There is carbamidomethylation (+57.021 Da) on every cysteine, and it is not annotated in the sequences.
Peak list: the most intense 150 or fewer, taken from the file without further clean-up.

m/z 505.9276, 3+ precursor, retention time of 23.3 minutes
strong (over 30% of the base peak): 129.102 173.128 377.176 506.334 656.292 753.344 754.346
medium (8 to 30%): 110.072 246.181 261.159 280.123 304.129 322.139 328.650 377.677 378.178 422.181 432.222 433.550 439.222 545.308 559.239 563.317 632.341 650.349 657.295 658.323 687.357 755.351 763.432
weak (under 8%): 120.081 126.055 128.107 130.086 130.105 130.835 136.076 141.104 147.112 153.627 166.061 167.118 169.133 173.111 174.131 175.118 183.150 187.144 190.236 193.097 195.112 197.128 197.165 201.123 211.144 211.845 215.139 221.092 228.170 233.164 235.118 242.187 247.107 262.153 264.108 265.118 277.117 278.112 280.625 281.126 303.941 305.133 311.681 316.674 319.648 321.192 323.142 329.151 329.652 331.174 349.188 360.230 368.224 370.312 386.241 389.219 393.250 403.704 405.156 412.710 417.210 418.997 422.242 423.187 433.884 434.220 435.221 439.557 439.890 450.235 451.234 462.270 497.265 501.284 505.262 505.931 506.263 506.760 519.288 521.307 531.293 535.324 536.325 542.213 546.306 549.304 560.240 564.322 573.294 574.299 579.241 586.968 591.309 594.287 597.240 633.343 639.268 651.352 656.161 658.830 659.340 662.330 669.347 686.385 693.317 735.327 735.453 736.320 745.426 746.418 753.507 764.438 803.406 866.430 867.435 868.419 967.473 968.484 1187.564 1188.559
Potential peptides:
  SIKGYTLPPHCSR [very strong]
Modified residues: only the fixed ones; Chemical formula: C66H106N20O19S; Monoisotopic mass: 1514.7664 Da; Mass error: -3.6 ppm; Matched intensity: 69%; From protein: Creatine kinase M-type (Ckm, P07310); Organism: Mus musculus; Measured neutral mass: 1514.761 Da; Order not shown by the fragments: S1-I2
Labelled peaks: 175.118 is y1 | 262.153 is y2 | 422.181 is y3 | 559.239 is y4 | 280.123 is y4^2 | 656.292 is y5 | 328.650 is y5^2 | 753.344 is y6 | 377.176 is y6^2 | 866.430 is y7 | 967.473 is y8 | 1187.564 is y10 | 594.287 is y10^2 | 439.222 is y11^3 | 201.123 is b2 | 386.241 is b4 | 549.304 is b5 | 650.349 is b6 | 763.432 is b7 | 405.156 is y3-NH3 | 542.213 is y4-NH3 | 639.268 is y5-NH3 | 319.648 is y5-H2O^2 | 735.327 is y6-H2O | 736.320 is y6-NH3 | 368.224 is b4-H2O | 531.293 is b5-H2O | 632.341 is b6-H2O | 316.674 is b6-H2O^2 | 745.426 is b7-H2O | 662.330 is b12-H2O^2 | 173.128 is a2 | 521.307 is a5 | 505.931 is precursor^3 | 167.118 is internal PP-CO | 183.150 is internal LP-CO | 187.144 is internal TL-CO | 193.097 is internal GY-CO | 195.112 is internal PP | 197.128 is internal TL-H2O | 211.144 is internal LP | 215.139 is internal TL | 221.092 is internal GY | 235.118 is internal PH | 242.187 is internal IK | 247.107 is internal YT-H2O | 265.118 is internal YT | 304.129 is internal GYT-H2O | 322.139 is internal GYT | 349.188 is internal KGY | 435.221 is internal GYTL | 450.235 is internal KGYT | 462.270 is internal IKGY | 110.072 is H immonium | 136.076 is Y immonium | 174.131 is a2 M+1 | 280.625 is y4^2 M+1 | 281.126 is y4^2 M+2 | 305.133 is internal GYT-H2O M+1 | 323.142 is internal GYT M+1 | 329.151 is y5^2 M+1 | 329.652 is y5^2 M+2 | 377.677 is y6^2 M+1 | 378.178 is y6^2 M+2 | 423.187 is y3 M+1 | 439.557 is y11^3 M+1 | 439.890 is y11^3 M+2 | 451.234 is internal KGYT M+1 | 506.263 is precursor^3 M+1 | 560.240 is y4 M+1 | 633.343 is b6-H2O M+1 | 651.352 is b6 M+1 | 657.295 is y5 M+1 | 754.346 is y6 M+1 | 755.351 is y6 M+2 | 764.438 is b7 M+1 | 867.435 is y7 M+1 | 968.484 is y8 M+1 | 1188.559 is y10 M+1

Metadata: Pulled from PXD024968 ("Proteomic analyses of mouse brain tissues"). The material is from Mus musculus. Protease for the digest: trypsin. Data were collected with HCD fragmentation on Q Exactive HF.